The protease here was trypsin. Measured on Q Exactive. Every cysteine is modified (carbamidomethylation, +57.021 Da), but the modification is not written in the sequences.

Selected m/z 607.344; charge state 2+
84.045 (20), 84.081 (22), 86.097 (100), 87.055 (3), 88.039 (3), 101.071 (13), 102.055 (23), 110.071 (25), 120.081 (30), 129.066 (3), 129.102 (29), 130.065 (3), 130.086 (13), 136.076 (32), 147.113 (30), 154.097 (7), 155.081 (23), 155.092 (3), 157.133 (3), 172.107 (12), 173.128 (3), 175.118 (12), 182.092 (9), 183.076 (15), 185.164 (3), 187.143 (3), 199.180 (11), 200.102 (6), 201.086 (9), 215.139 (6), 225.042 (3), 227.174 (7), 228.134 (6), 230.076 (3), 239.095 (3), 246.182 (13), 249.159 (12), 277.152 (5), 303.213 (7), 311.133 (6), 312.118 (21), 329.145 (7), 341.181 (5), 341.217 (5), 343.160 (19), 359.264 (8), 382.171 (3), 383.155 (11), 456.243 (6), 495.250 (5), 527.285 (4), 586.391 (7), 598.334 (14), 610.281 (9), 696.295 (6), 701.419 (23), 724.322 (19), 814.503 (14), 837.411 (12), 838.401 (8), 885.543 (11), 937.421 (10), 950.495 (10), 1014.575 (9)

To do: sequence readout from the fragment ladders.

The precursor m/z of 607.344 at charge 2+ translates to a neutral mass of 1212.673 Da.

Start at 19.018 (water plus a proton) and follow the y series from the C-terminus:
y1 147.113: +128.095 = K
y2 246.182: +99.069 = V
y3 359.264: +113.082 = L/I
y5 586.391: +227.127 = possibly A + R, or L/I + N, or Q + V
y6 701.419: +115.028 = D
y7 814.503: +113.084 = L/I
y8 885.543: +71.040 = A
y9 1014.575: +129.032 = E
Delta (MH+ - last y): 199.11 = possibly A + Q

Reading the b ions from the N-terminus, with a proton (1.007) as the start:
b2 200.102: +199.095 = possibly A + Q
b3 329.145: +129.043 = E

From these steps alone: [199.095 Da]EALD[227.127 Da]LVK. Each L may be isoleucine.

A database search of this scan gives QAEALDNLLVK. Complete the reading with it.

199.095 Da is QA, whose residues add up to 199.096.
227.127 Da is NL, whose residues add up to 227.127.
The peptide's calculated mass is 1212.671 Da.

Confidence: very high, 99%
Peak assignments: 84.05 [imm. E-H2O], 84.08 [imm. K-NH3], 86.10 [imm. L/I], 87.06 [imm. N], 88.04 [imm. D], 101.07 [a1], 102.06 [imm. E], 129.10 [y1-H2O], 130.09 [y1-NH3], 147.11 [y1], 172.11 [a2], 182.09 [b2-H2O], 183.08 [b2-NH3], 199.18 [internal LL-CO], 200.10 [b2], 201.09 [internal AE], 227.17 [internal LL], 228.13 [internal NL], 230.08 [internal DN], 246.18 [y2], 311.13 [b3-H2O], 312.12 [b3-NH3], 329.15 [b3], 341.22 [internal NLL], 343.16 [internal LDN], 359.26 [y3], 382.17 [b4-H2O], 383.16 [b4-NH3], 456.24 [internal LDNL], 495.25 [b5-H2O], 586.39 [y5], 598.33 [precursor-H2O 2+], 610.28 [b6-H2O], 701.42 [y6], 724.32 [b7-H2O], 814.50 [y7], 837.41 [b8-H2O], 885.54 [y8], 950.50 [b9-H2O], 1014.58 [y9]